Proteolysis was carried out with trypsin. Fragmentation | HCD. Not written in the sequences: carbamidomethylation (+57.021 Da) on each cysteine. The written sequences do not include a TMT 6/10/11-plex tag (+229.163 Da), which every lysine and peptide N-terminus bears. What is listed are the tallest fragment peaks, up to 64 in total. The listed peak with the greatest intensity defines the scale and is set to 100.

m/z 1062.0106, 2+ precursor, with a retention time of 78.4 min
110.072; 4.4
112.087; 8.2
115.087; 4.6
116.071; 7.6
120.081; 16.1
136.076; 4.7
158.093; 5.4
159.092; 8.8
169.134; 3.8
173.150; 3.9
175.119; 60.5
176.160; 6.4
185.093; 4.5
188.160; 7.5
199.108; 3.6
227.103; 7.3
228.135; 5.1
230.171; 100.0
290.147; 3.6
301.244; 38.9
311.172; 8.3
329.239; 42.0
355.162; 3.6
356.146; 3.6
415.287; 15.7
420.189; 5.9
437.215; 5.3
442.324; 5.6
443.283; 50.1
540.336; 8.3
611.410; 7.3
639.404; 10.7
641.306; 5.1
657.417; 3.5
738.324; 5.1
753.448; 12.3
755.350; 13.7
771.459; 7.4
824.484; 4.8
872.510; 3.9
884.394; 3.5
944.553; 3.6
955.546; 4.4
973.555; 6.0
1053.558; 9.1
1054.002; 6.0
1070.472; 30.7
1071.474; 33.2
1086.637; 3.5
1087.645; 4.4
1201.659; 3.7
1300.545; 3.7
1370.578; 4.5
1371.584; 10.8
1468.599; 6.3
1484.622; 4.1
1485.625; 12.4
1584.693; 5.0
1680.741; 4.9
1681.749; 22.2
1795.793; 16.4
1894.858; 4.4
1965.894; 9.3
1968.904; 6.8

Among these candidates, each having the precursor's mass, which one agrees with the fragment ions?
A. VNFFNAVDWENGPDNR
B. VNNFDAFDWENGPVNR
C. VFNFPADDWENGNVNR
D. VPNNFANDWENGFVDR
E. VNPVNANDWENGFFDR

Which one? E, VNPVNANDWENGFFDR.

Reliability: high, 99%
Fragment assignments: {"112.087": "immonium R-17", "120.081": "immonium F", "158.093": "y(1)-17", "159.092": "immonium W", "175.119": "y(1)", "230.171": "tag ion", "290.147": "y(2)", "301.244": "a(1)", "311.172": "int. NPV", "329.239": "b(1)", "415.287": "a(2)", "420.189": "y(3)-17", "437.215": "y(3)", "443.283": "b(2)", "540.336": "b(3)", "611.410": "a(4)", "639.404": "b(4)", "641.306": "y(5)", "738.324": "y(6)-17", "753.448": "b(5)", "755.350": "y(6)", "824.484": "b(6)", "884.394": "y(7)", "1053.558": "b(8)", "1070.472": "y(8)", "1071.474": "y(8) M+1", "1370.578": "y(11)", "1484.622": "y(12)", "1680.741": "y(14)"}